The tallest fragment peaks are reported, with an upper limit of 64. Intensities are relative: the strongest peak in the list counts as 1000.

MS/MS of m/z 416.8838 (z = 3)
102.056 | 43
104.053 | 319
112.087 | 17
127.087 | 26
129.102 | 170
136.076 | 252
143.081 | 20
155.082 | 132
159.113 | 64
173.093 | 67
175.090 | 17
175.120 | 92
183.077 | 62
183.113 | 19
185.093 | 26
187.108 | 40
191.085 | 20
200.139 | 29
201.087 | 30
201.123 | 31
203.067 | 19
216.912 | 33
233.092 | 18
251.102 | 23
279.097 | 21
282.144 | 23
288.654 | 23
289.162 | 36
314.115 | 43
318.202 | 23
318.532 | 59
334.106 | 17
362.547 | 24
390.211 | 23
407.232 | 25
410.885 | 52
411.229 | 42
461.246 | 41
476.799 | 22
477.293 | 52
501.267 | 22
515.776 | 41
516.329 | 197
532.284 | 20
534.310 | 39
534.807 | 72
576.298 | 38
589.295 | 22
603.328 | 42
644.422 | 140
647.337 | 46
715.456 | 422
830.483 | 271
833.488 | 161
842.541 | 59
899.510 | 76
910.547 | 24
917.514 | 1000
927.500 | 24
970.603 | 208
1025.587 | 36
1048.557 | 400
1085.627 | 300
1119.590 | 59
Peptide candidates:
  EAMSDAKVKNR, 0.99
Theoretical neutral mass: 1247.6292 Da
Error: +0.3 ppm
Cleavages seen: 9 of 10
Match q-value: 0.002
Organism: Homo sapiens
Stretches of unproven order: V8-K9
Peaks accounted for: {"175.120": "y(1) +R", "289.162": "y(2) +N", "516.329": "y(4) +VK", "644.422": "y(5) +K", "715.456": "y(6) +A", "830.483": "y(7) +D", "917.514": "y(8) +S", "1048.557": "y(9) +M", "1119.590": "y(10) +A", "201.087": "b(2) +EA", "407.232": "y(7)-NH3++", "899.510": "y(8)-H2O", "515.776": "y(9)-H2O++", "183.077": "b(2)-H2O", "314.115": "b(3)-H2O", "102.056": "a(1)", "173.093": "a(2)", "410.885": "prec-H2O+++", "200.139": "int(AK)", "203.067": "int(SD)", "334.106": "int(MSD)", "104.053": "imm(M)", "112.087": "imm(R-NH3)"}

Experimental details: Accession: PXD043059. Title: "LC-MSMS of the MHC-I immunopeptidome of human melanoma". Species sampled: Homo sapiens. The peptides were measured without protease digestion. Which instrument? orbitrap.